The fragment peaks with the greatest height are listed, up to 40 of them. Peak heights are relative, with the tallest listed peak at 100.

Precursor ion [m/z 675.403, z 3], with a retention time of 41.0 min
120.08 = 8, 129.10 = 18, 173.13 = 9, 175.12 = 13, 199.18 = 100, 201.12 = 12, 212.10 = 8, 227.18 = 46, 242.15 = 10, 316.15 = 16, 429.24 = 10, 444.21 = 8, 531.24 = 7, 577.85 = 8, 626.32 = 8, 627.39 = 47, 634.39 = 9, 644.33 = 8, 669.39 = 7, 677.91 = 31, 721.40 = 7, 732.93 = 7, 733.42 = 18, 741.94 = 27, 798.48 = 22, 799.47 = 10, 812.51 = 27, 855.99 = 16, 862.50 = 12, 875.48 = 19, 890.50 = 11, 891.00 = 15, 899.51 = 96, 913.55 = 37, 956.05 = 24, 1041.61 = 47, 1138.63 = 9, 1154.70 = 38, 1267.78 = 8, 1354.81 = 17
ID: ILSDLQSLLQTGKPLLER (confident)
Modified residues: none; Theoretical neutral mass: 2023.1677 Da; Backbone bonds with an ion: 13 of 17; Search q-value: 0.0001; Measured neutral mass: 2023.187 Da; Residues the ladder does not order: G12-K13, P14-E17
Peak identities: 199.18 is a2, 899.51 is y16++, 627.39 is y5, 1041.61 is y9, 227.18 is b2, 1154.70 is y10, 913.55 is y8, 677.91 is y12++, 812.51 is y7, 741.94 is y13++, 956.05 is y17++, 798.48 is y14++, 733.42 is y13-NH3++, 1354.81 is y12, 316.15 is int(LSD), 855.99 is y15++, 891.00 is y16-NH3++, 175.12 is y1, 201.12 is int(LS), 890.50 is y16-H2O++, 429.24 is b4, 242.15 is int(LQ), 634.39 is y11++, 173.13 is int(LS-CO), 1267.78 is y11, 577.85 is y10++, 444.21 is int(SDLQ), 732.93 is y13-H2O++, 669.39 is prec-H2O+++

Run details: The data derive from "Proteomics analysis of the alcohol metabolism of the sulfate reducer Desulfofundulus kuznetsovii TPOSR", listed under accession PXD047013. The analysed material came from Desulfofundulus sp. TPOSR. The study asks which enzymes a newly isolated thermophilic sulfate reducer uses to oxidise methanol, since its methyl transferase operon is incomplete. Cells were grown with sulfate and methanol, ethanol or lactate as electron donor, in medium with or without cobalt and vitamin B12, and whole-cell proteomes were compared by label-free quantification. Sample conditions: strain: TPOSR (DSM 110707); genome: GCF_011393055.1; material: cells; treatment: lactate (20 mM) as electron donor; time: mid-exponential phase. Enzyme: trypsin. These are HCD spectra acquired on Orbitrap Exploris 480.